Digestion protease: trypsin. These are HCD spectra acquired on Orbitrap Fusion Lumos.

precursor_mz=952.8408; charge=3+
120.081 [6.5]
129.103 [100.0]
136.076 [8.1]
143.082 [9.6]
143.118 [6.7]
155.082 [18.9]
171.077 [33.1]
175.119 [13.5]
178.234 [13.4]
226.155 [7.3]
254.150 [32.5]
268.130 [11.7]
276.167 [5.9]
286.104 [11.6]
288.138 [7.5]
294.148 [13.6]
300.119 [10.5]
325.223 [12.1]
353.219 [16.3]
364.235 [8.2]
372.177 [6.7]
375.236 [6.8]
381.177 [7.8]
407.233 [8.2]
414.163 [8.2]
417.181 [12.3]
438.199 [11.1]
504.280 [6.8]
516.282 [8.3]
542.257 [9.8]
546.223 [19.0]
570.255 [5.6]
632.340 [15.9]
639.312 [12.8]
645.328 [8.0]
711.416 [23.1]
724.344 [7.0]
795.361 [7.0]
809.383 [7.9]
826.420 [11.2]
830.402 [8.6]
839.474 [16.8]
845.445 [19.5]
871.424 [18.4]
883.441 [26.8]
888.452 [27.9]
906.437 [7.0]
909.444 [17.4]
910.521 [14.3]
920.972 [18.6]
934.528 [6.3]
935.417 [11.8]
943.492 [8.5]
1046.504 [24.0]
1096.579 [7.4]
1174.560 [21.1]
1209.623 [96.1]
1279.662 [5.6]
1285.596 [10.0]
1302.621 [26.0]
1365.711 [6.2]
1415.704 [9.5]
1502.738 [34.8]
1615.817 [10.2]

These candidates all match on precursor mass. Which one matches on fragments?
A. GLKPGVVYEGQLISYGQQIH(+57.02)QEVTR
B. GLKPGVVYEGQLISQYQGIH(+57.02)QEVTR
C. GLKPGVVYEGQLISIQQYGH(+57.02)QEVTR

C (GLKPGVVYEGQLISIQQYGH(+57.02)QEVTR). Matched b and y fragment ions: 10 for A, 10 for B and 14 for C.

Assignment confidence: 90%
Peak labels: 136.076 (immonium Y), 143.118 (a2), 175.119 (y1), 254.150 (internal PGV), 276.167 (y2), 353.219 (internal PGVV), 375.236 (y3), 504.280 (y4), 516.282 (internal PGVVY), 632.340 (y5), 645.328 (internal PGVVYE), 826.420 (y6), 883.441 (y7), 1046.504 (y8), 1174.560 (y9), 1279.662 (y22(2+)), 1285.596 (y10-NH3), 1302.621 (y10), 1415.704 (y11), 1502.738 (y12), 1615.817 (y13)